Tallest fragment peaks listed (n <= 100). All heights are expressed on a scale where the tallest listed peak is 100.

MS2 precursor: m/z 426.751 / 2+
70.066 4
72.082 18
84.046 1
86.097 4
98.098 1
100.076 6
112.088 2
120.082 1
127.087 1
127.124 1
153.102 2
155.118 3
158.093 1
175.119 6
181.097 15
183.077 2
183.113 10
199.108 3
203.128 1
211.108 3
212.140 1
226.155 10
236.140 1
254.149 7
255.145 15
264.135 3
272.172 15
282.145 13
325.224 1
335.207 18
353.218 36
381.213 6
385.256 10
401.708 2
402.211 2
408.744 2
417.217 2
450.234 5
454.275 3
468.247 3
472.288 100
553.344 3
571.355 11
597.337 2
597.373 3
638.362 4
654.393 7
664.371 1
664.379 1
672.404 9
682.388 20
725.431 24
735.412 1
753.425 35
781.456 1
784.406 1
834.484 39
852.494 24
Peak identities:
| m/z | ion |
|---|---|
| 175.12 | y1 |
| 272.17 | y2 |
| 385.26 | y3 |
| 781.46 | y6 |
| 468.25 | b4 |
| 158.09 | y1-NH3 |
| 255.15 | y2-NH3 |
| 450.23 | b4-H2O |
| 852.49 | parent |
| 70.07 | imm. P |
| 86.10 | imm. L/I |
| 112.09 | imm. R-NH3 |
Best candidate: AIPE(cam)LPR
How sure: 40%
Not ruled out: something unlisted - 60%

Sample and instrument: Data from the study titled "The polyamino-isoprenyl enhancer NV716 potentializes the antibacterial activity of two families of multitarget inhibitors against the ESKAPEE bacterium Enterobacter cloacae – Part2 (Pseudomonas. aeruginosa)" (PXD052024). The sample comes from Pseudomonas aeruginosa BWHPSA046. Sample conditions: strain: PAO1; material: total cell lysate; extract: streptavidin enrichment of desthiobiotin-clicked proteins. The enzyme used for digestion was trypsin. Source instrument: Q Exactive Plus. Note that fragments of known charge are reported as if singly charged.